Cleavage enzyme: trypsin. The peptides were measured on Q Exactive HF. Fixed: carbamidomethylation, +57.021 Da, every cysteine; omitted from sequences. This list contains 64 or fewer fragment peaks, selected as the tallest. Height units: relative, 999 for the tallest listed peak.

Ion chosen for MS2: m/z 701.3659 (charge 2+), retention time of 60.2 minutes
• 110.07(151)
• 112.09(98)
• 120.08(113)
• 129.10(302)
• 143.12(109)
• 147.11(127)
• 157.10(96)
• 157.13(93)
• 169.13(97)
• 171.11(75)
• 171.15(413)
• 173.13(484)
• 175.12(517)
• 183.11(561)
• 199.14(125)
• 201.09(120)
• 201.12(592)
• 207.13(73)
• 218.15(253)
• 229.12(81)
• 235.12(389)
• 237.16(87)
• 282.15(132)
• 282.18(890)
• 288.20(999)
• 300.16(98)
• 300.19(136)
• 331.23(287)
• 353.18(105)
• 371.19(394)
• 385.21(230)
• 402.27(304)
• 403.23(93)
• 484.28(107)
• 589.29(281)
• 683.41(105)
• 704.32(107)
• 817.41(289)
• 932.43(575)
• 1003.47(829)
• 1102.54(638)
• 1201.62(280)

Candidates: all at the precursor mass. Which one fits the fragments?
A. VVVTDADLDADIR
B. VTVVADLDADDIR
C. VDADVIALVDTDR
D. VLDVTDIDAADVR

B fits best. For the b and y ions, the match counts are 7 for A, 12 for B, 1 for C and 1 for D.

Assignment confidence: 99%
Assignments: {"112.09": "immonium R-17", "143.12": "internal VA-28", "171.11": "internal VA", "171.15": "internal VV-28", "173.13": "a2", "175.12": "y1", "183.11": "b2-18", "199.14": "internal VV", "201.12": "b2", "229.12": "internal DL", "282.18": "b3-18", "288.20": "y2", "300.16": "internal ADL", "300.19": "b3", "385.21": "internal VVAD", "403.23": "y3", "589.29": "y5", "704.32": "y6", "817.41": "y7", "932.43": "y8", "1003.47": "y9", "1102.54": "y10", "1201.62": "y11"}